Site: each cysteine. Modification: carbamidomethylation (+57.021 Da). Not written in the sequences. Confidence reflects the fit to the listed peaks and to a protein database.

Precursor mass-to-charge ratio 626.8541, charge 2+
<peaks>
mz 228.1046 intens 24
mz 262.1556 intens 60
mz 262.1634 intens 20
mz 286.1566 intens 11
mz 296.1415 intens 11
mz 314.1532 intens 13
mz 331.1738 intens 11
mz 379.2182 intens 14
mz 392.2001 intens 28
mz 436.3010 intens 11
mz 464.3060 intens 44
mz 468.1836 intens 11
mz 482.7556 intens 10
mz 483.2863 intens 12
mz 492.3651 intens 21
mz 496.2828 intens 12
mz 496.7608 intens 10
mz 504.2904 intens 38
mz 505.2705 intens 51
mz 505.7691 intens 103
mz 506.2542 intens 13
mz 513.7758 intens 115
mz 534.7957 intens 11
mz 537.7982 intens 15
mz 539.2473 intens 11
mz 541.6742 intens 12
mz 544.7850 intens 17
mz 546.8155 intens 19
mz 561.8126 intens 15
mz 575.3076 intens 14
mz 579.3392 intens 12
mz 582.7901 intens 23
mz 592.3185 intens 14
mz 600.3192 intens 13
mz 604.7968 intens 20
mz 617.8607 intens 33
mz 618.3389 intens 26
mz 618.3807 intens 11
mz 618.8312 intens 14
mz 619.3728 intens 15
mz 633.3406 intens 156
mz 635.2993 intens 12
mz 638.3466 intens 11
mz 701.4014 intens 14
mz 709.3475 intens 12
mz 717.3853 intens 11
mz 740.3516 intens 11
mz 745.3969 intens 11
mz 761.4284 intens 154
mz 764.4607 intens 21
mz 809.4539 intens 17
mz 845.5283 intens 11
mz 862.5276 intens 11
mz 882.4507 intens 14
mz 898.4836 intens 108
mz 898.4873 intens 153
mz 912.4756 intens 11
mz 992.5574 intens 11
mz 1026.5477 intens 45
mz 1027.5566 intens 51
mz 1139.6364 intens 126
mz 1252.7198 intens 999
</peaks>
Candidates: {"LLQHKELESR": "firm, 99%"}
Mods: none; Chemical formula: C54H93N17O17; Calculated mass: 1251.6935 Da; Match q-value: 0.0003; Measured neutral mass: 1251.694 Da
Peak assignments: y2 at 262.1556, b8(2+) at 496.2828, y4 at 504.2904, y8-NH3(2+) at 505.2705, y8(2+) at 513.7758, y9-NH3(2+) at 561.8126, precursor-H2O(2+) at 617.8607, precursor-NH3(2+) at 618.3389, y5 at 633.3406, y6 at 761.4284, b7 at 862.5276, y7 at 898.4836, y8 at 1026.5477, y8 M+1 at 1027.5566, y9 at 1139.6364, precursor at 1252.7198

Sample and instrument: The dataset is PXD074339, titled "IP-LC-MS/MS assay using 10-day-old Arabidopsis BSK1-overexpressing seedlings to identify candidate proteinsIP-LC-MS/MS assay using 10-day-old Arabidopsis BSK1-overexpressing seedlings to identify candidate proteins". Organism(s): Arabidopsis thaliana. The sample: material: seedlings; time: 10 days; extract: anti-GFP immunoprecipitation. Digestion was done with trypsin. Acquisition: CID on timsTOF Pro.